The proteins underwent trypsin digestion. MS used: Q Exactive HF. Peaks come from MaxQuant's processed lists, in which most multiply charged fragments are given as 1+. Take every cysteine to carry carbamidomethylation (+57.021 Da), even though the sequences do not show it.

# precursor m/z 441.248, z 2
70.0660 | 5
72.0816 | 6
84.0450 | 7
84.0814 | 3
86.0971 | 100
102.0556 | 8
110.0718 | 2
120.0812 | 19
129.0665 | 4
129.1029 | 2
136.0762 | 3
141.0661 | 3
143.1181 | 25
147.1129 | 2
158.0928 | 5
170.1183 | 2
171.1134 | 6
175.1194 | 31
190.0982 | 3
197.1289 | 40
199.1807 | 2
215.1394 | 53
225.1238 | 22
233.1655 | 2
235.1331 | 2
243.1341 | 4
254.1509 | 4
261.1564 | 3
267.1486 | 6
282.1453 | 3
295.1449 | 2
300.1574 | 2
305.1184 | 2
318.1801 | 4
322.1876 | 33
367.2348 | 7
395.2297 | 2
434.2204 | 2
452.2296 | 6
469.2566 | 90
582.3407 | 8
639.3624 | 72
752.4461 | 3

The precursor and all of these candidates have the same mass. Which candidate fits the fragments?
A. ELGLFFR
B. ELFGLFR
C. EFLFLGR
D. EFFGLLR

Option: A; peptide: ELGLFFR. How many b and y ions does each candidate match? 8 for A, 5 for B, 2 for C and 2 for D.

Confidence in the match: high
Peak assignments: 84.0450 E-H2O immonium; 86.0971 L/I immonium; 102.0556 a1+; 120.0812 F immonium; 143.1181 int LG-CO; 158.0928 y1-NH3+; 171.1134 int LG; 175.1194 y1+; 215.1394 a2+; 225.1238 b2-H2O+; 243.1341 b2+; 267.1486 int FF-CO; 282.1453 b3-H2O+; 295.1449 int FF; 300.1574 b3+; 318.1801 int GLF; 322.1876 y2+; 395.2297 b4-H2O+; 452.2296 y3-NH3+; 469.2566 y3+; 582.3407 y4+; 639.3624 y5+; 752.4461 y6+